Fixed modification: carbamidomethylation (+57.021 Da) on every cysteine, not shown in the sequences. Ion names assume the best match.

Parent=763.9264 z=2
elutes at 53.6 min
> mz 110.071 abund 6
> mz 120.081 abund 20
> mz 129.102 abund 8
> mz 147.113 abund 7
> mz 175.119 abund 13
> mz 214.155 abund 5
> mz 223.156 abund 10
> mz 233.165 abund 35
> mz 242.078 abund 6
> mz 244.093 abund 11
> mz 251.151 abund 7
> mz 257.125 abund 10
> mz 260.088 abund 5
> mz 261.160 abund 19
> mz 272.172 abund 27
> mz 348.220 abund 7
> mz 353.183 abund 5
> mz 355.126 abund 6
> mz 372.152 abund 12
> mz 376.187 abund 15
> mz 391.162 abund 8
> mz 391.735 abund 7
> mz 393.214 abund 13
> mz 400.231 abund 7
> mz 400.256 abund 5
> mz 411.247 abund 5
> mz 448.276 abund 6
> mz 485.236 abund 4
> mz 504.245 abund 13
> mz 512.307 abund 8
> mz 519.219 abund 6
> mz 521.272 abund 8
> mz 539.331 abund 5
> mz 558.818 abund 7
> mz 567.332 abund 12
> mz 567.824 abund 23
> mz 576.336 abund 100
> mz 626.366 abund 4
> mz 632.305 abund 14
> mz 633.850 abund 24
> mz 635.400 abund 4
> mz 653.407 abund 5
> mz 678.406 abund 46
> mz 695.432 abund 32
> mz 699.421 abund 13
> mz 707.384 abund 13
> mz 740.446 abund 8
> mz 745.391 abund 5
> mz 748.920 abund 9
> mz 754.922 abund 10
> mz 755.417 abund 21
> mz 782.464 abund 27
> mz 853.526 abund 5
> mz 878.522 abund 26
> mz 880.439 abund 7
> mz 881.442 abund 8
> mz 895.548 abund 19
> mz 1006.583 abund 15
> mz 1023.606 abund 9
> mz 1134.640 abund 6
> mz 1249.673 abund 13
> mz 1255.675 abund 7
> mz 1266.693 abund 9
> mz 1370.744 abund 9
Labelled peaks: y1+ = 175.119; y2+ = 272.172; y6+ = 695.432; y6++ = 348.220; y7+ = 782.464; y7++ = 391.735; y8+ = 895.548; y8++ = 448.276; y9+ = 1023.606; y9++ = 512.307; y10++ = 576.336; y11+ = 1266.693; y11++ = 633.850; y12++ = 707.384; b2+ = 261.160; b3+ = 376.187; b4+ = 504.245; b5+ = 632.305; b6+ = 745.391; b11+ = 1255.675; y3-NH3+ = 411.247; y6-NH3+ = 678.406; y8-NH3+ = 878.522; y9-NH3+ = 1006.583; y10-NH3+ = 1134.640; y10-H2O++ = 567.332; y10-NH3++ = 567.824; y11-NH3+ = 1249.673; a2+ = 233.165; precursor-H2O++ = 754.922; precursor-NH3++ = 755.417; int. DQ = 244.093; int. QQ = 257.125; int. DQQ = 372.152; int. FDQ = 391.162; int. DQQL = 485.236; int. FDQQ = 519.219; imm(F) = 120.081
Rank 1: LFDQQLSPGLRPR (prob. 99%)
Modifications: none
Molecular formula: C68H111N21O19
Monoisotopic mass: 1525.8365 Da
Error: +1.1 ppm
Backbone bonds with an ion: 9 of 12
Source protein: Phosphatidylinositol 3,4,5-trisphosphate 5-phosphatase 1 (INPP5D, Q92835)
Measured neutral mass: 1525.838 Da
Residues the ladder does not order: P8-R11

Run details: The biological material was derived from Homo sapiens. Conditions of this sample: clinical group: histologically normal; time: adult; material: natural killer cells; extract: SDS-PAGE gel protein fractionation; method: gel fractionation, LTQ Orbitrap Elite; fraction: 06. Peptides were produced with trypsin as the protease. Fragmentation: HCD.